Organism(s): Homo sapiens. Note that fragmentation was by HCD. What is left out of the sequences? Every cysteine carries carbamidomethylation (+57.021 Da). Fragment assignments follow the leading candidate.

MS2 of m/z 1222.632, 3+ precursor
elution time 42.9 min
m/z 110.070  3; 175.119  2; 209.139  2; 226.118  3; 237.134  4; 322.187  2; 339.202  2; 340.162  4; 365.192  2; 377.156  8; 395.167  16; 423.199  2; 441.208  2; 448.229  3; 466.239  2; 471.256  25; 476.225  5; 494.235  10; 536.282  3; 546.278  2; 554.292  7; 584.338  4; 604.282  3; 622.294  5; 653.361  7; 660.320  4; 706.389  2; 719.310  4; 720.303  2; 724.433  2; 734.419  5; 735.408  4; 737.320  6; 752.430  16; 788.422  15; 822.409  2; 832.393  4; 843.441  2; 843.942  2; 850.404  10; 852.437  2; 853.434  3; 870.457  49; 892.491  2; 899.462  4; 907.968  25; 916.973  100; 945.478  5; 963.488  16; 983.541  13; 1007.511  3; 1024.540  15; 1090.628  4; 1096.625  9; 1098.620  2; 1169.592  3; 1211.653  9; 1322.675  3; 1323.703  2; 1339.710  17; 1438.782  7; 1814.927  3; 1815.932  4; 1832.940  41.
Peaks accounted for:
175.119 → y1 +R
322.187 → y2 +F
546.278 → y4 +SH
660.320 → y5 +N
870.457 → y7 +PI
983.541 → y8 +I
1096.625 → y9 +I
1211.653 → y10 +D
1339.710 → y11 +Q
1438.782 → y12 +V
788.422 → y13^2+ +H
1832.940 → y15 +EQ
916.973 → y15^2+
853.434 → b14^2+
1322.675 → y11-NH3
843.441 → y14-H2O^2+
843.942 → y14-NH3^2+
1814.927 → y15-H2O
907.968 → y15-H2O^2+
209.139 → int(HV-CO)
237.134 → int(HV)
365.192 → int(QHV)
377.156 → int(EQH-H2O)
395.167 → int(EQH)
494.235 → int(EQHV)
110.070 → imm(H)
1815.932 → y15-H2O 13C
Candidates:
1) [Gln->pyro-Glu]-QRNGQYELIIQLHEKEQHVQDIIPINSHFR (confidence 90%)
Mods: cyclisation to pyroglutamate on the N-terminus | Formula: C163H253N49O48 | Backbone bonds with an ion: 13 of 29 | Organism: Homo sapiens | Order taken from the database: Q1-E14, E16-Q17, P24-I25, S27-H28